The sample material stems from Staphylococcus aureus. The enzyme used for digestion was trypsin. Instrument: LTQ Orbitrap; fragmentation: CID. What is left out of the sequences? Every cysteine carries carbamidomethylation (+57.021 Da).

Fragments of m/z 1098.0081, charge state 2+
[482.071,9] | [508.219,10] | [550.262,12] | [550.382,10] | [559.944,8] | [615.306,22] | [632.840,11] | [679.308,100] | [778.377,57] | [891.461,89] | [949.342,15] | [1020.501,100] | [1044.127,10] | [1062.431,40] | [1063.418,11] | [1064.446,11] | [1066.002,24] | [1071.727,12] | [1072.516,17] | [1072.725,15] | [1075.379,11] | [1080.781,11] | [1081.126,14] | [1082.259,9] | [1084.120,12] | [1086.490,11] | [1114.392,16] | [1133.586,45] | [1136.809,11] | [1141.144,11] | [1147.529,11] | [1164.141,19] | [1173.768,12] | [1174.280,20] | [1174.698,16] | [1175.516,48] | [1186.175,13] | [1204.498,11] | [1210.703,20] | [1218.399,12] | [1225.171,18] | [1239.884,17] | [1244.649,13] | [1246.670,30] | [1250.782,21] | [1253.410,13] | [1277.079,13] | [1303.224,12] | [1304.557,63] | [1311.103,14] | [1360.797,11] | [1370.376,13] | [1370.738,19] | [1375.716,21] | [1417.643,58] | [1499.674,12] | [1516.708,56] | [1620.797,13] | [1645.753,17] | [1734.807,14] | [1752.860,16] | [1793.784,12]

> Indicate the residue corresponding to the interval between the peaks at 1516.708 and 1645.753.
Gap of 129.045 observed, consistent with residue mass 129.043 for glutamate (E).

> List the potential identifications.
VDM(+15.99)VDDEELLELVEM(+15.99)EVR - 0.99

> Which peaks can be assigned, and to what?
679.31 -> y5; 1020.50 -> y8; 891.46 -> y7; 1304.56 -> b11; 1417.64 -> b12; 778.38 -> y6; 1516.71 -> b13; 1175.52 -> b10; 1133.59 -> y9; 1062.43 -> b9; 1246.67 -> y10; 615.31 -> y5-CH4SO; 1375.72 -> y11; 1645.75 -> b14; 949.34 -> b8; 1734.81 -> y14; 550.26 -> y4

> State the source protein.
Elongation factor Tu (tuf, P64028), residues 138 to 155.

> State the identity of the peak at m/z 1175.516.
m/z 1175.516: b10, the first 10 residues (VDMVDDEELL), charge 1+.

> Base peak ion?
m/z 679.308 is y5: the last 5 residues (EMEVR), charge 1+.

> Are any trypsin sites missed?
It has none.